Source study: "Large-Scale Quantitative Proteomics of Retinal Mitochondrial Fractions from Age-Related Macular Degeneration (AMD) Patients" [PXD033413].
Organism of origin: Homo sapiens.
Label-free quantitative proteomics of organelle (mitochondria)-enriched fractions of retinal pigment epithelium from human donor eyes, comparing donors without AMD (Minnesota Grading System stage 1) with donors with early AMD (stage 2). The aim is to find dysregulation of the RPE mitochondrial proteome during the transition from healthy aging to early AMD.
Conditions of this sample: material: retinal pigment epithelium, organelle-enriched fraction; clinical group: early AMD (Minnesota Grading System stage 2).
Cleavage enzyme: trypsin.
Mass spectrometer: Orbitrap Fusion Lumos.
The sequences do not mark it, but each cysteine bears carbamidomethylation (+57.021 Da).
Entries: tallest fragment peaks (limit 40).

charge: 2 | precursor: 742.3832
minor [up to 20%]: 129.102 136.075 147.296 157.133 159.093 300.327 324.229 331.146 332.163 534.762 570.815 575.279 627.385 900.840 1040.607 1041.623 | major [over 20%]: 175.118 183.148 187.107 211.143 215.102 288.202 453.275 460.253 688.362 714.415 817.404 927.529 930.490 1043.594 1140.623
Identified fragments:
y1 175.118
y2 288.202
y4 460.253
y5 575.279
y6 688.362
y7 817.404
y8 930.490
y10 1140.623
y10 2+ 570.815
b2 215.102
a2 187.107
int. PL-CO 183.148
int. PL 211.143
int. PLL 324.229
Putative peptide: DVEPLLEIDGDIR
Conf.: 0.99
PTMs: none
Mass error: -3.2 ppm
Intensity explained: 72%
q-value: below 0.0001
Protein match: Kinase D-interacting substrate of 220 kDa (KIDINS220, Q9ULH0)
Taxon: Homo sapiens
Measured neutral mass: 1482.752 Da
Order not shown by the fragments: D1-V2, P4-L5, G10-D11
Likely interfering peptide: VACLLNVPIESLR (2+), giving b3 331.146, y6 714.415, y8 927.529, y9 1040.607